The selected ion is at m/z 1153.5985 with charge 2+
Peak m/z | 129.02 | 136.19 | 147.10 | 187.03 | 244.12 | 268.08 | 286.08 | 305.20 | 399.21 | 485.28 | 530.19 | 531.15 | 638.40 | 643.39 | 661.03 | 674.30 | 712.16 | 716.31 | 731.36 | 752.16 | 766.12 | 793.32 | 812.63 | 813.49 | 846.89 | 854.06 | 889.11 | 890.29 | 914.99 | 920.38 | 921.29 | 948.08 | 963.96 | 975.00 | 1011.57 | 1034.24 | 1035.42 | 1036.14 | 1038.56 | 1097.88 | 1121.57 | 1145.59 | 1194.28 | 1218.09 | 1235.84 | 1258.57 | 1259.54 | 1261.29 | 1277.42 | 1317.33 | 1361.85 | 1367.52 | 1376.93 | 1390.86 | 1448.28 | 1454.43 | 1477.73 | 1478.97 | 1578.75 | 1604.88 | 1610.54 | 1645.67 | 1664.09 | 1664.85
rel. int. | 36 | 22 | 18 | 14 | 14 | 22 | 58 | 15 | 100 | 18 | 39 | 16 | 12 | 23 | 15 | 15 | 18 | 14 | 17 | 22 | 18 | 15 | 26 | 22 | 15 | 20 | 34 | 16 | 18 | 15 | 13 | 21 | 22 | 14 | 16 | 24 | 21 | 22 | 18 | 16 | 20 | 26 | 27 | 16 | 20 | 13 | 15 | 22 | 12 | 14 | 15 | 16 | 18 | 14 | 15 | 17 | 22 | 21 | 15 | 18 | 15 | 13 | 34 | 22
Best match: [+42.0106]-ATAIMLSVDSIKLENGQSTSAK, 90%
Mods: acetylation on the N-terminus | Molecular formula: C97H168N26O36S | Theoretical neutral mass: 2305.1835 Da | Backbone bonds with an ion: 9 of 21 | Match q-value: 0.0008 | Protein's organism: Xenopus laevis | Measured neutral mass: 2305.182 Da | Residues the ladder does not order: A1-A3, S7-V8, D9-S10, I11-K12, L13-T19, S20-A21
Peak labels: {"y1": 147.10, "y3": 305.20, "y10": 1034.24, "y12(2+)": 638.40, "y14": 1477.73, "y16": 1664.09, "y17(2+)": 889.11, "b3": 286.08, "b4": 399.21, "b5": 530.19, "b6": 643.39, "y1-H2O": 129.02, "y12-NH3": 1258.57, "b3-H2O": 268.08, "b7-H2O": 712.16, "a2": 187.03, "b5 iso1": 531.15}

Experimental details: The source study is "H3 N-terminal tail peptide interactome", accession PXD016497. The sample comes from Xenopus laevis. Conditions of this sample: material: egg extract; extract: biotinylated H3.3 N-terminal tail peptide pull-down, streptavidin beads. Cleavage enzyme: trypsin. Tandem mass spectra were obtained on Orbitrap Fusion by means of HCD fragmentation. Expect fragment mass errors of up to 0.5 m/z.